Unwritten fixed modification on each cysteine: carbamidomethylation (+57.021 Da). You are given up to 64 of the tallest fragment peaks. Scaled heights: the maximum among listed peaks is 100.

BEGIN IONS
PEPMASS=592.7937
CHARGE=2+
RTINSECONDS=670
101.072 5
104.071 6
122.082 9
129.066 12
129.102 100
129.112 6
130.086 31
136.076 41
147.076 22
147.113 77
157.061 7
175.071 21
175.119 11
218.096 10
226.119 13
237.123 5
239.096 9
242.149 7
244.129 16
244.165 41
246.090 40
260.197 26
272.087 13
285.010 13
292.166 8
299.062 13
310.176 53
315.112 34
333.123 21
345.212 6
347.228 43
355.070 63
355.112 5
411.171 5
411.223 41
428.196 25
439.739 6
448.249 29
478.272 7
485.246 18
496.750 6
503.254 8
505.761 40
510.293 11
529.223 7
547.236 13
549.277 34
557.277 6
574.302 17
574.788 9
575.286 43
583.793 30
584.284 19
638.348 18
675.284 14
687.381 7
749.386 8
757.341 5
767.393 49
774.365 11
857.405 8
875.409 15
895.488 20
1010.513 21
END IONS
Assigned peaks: y1 147.113, y2 310.176, y3 411.223, y4 510.293, y5 638.348, y6 767.393, y7 895.488, y7^2 448.249, y8 1010.513, y8^2 505.761, y9^2 549.277, b2 175.071, b5 547.236, b7 774.365, b8 875.409, y1-18 129.102, y1-17 130.086, y2-18 292.166, y6-18 749.386, y7-17^2 439.739, b2-18 157.061, b3-18 272.087, b5-18 529.223, b7-17 757.341, b8-18 857.405, a2 147.076, precursor-18^2 583.793, precursor-17^2 584.284, internal-DK 244.129, immonium Q 101.072, immonium Y 136.076
Proposed peptides:
1. SSDKEQVTYK (confident)
Elemental formula: C50H81N13O20
Calculated monoisotopic mass: 1183.5721 Da
Bond coverage: 9 of 9
Organism: Marchantia polymorpha
Order not shown by the fragments: none

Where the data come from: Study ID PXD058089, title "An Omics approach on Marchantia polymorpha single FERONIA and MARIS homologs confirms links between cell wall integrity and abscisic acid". The sample originates from Marchantia polymorpha. Enzyme: trypsin. How were the spectra acquired? On Q Exactive Plus, using HCD.